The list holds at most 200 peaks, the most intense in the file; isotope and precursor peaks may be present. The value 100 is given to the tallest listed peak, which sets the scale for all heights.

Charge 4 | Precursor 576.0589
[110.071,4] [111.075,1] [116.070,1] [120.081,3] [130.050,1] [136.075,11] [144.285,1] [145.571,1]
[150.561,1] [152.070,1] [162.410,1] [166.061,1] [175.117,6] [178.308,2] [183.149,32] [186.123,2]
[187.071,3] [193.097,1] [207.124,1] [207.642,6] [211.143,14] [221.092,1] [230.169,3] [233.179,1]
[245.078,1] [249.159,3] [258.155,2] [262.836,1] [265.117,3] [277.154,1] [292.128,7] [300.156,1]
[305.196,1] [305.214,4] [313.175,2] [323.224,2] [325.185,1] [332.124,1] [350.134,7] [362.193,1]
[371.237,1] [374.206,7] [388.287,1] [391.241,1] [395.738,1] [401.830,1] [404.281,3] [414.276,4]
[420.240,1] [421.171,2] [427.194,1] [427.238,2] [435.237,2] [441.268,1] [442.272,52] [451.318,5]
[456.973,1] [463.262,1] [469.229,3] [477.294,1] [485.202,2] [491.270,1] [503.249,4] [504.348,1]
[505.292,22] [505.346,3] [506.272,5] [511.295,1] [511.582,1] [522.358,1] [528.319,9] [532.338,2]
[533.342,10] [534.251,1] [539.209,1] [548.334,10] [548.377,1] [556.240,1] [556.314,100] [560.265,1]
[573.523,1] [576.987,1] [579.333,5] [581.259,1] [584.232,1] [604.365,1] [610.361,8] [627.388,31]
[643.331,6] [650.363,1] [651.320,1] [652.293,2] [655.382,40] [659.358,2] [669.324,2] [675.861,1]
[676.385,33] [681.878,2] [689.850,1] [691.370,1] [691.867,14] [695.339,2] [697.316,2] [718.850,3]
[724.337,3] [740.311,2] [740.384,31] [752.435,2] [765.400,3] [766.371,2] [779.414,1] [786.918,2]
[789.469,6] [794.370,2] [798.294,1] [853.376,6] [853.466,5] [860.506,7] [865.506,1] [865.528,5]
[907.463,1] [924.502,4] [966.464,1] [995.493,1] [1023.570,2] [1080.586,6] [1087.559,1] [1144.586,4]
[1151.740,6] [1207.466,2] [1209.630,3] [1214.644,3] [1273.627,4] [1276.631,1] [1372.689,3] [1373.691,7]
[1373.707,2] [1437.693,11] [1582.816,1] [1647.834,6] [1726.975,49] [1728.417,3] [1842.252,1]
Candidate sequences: {"[TMTpro]-HNVPIYEGYALPHAIM[Oxidation]R": 0.99}
Elemental formula: C99[13C]7H162N26[15N]2O27S
Calculated mass: 2300.2060 Da
Backbone bonds with an ion: 15 of 16
Observed mass: 2300.206 Da
Order taken from the database: I15-M16
Assignments: H immonium = 110.071, H immonium 13C = 111.075, Y immonium = 136.075, y1 = 175.117, internal PI-CO = 183.149, internal EG = 187.071, internal GY-CO = 193.097, internal PI = 211.143, internal GY = 221.092, internal IY-CO = 249.159, y2-CH4SO = 258.155, internal IY = 277.154, internal GYA = 292.128, cleaved tag = 305.214, internal YEG-H2O = 332.124, internal YEG = 350.134, y3-CH4SO = 371.237, internal PIY = 374.206, a1 = 414.276, internal EGYA = 421.171, y7^2 = 427.238, y3 = 435.237, b1 = 442.272, internal PIYE = 503.249, y4 = 506.272, a2 = 528.319, b2 = 556.314, internal PIYEG = 560.265, y5-CH4SO = 579.333, a3 = 627.388, y5 = 643.331, b3 = 655.382, y6-CH4SO = 676.385, y12^2 = 718.850, y6 = 740.384, b4 = 752.435, y7-CH4SO = 789.469, y7 = 853.466, y8-CH4SO = 860.506, y8 = 924.502, y9-CH4SO = 1023.570, y10-CH4SO = 1080.586, y9 = 1087.559, y10 = 1144.586, y11-CH4SO = 1209.630, b8 = 1214.644, y11 = 1273.627, y12-CH4SO = 1372.689

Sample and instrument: The sample derives from Mus musculus. Sample details: strain: C57BL/6J; genotype: wild type; mixed in run: ages 6, 15, 24 and 30 months. enzyme=trypsin. Instrument: Orbitrap Fusion Lumos.